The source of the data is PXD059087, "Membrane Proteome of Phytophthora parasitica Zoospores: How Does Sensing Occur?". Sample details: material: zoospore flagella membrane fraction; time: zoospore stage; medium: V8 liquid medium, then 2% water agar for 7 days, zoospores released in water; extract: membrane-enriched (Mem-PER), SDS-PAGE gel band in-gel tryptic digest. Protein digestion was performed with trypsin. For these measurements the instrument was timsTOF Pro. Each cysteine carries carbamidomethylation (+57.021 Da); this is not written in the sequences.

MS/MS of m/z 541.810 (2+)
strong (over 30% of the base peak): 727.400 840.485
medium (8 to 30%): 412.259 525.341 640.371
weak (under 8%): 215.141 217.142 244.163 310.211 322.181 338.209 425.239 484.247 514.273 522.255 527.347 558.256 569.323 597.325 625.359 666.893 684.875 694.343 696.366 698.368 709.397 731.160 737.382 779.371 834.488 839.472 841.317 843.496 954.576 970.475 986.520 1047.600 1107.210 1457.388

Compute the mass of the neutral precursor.
1081.605 Da, found by subtracting 1.00728 from the m/z and multiplying the difference by 2.

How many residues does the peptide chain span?
A total of 10 residues.

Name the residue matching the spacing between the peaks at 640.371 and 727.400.
Taking the difference yields 87.029, in agreement with serine (S), residue mass 87.032.

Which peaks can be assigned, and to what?
a2 at 215.141 | y2 at 244.163 | b3-H2O at 338.209 | y4 at 412.259 | b4-H2O at 425.239 | y5 at 525.341 | y6 at 640.371 | y7-H2O at 709.397 | y7 at 727.400 | y8 at 840.485

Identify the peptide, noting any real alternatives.
ELISDLPAPK (confidence 99%)

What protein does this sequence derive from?
enoyl-[acyl-carrier-protein] reductase (AM588_10000962, A0A0W8CNK2), residues 226 to 235 (other genes whose proteins hold it: 2).

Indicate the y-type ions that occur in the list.
y2, y4, y5, y6, y7 and y8.

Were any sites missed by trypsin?
Missed sites: 0.

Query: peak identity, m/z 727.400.
m/z 727.400: y7, the last 7 residues (SDLPAPK), charge 1+.